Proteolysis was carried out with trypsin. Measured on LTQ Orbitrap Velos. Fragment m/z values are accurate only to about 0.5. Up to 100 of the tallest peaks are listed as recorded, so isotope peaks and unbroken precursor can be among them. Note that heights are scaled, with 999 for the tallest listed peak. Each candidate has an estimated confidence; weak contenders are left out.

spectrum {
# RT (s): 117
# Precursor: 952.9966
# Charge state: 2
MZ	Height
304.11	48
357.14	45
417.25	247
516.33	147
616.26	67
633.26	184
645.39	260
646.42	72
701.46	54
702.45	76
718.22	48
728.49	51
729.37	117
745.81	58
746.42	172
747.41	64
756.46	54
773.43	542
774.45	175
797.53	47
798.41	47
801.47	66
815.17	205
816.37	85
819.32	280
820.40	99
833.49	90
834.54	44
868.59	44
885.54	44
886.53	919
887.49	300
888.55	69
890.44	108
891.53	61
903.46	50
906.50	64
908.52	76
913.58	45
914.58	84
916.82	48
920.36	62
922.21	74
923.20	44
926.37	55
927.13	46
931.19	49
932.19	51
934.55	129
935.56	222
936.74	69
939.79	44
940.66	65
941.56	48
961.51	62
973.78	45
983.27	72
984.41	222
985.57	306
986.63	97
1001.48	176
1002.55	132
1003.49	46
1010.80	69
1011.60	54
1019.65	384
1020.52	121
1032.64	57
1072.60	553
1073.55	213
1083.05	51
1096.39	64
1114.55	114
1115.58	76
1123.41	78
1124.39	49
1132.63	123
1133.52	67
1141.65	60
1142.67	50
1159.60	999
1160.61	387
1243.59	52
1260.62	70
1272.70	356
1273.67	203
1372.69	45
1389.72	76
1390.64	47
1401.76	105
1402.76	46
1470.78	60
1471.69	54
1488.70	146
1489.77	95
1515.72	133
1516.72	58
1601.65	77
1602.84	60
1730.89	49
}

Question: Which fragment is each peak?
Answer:
304.11 y2 +ER
417.25 y3 +L
516.33 y4 +V
645.39 y5 +E
773.43 y6 +Q
886.53 y7 +I
985.57 y8 +V
1072.60 y9 +S
1159.60 y10 +S
1272.70 y11 +L
1401.76 y12 +E
701.46 y12++
1515.72 y13 +N
815.17 y14++ +I
633.26 b5
746.42 b6 +L
833.49 b7 +S
920.36 b8 +S
1019.65 b9 +V
1132.63 b10 +I
1260.62 b11 +Q
1389.72 b12 +E
1488.70 b13 +V
1730.89 b15 +LE
756.46 y6-NH3
868.59 y7-H2O
1141.65 y10-H2O
616.26 b5-NH3
728.49 b6-H2O
729.37 b6-NH3
903.46 b8-NH3
1001.48 b9-H2O
1114.55 b10-H2O
1243.59 b11-NH3
1372.69 b12-NH3
1470.78 b13-H2O
646.42 y5 M+1
747.41 b6 M+1
774.45 y6 M+1
834.54 b7 M+1
887.49 y7 M+1
986.63 y8 M+1
1002.55 b9-H2O M+1
1020.52 b9 M+1
1073.55 y9 M+1
1133.52 b10 M+1
1160.61 y10 M+1
1273.67 y11 M+1
1390.64 b12 M+1
1402.76 y12 M+1
1489.77 b13 M+1
1516.72 y13 M+1

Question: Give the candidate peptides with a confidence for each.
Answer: FEINELSSVIQEVLER [confident]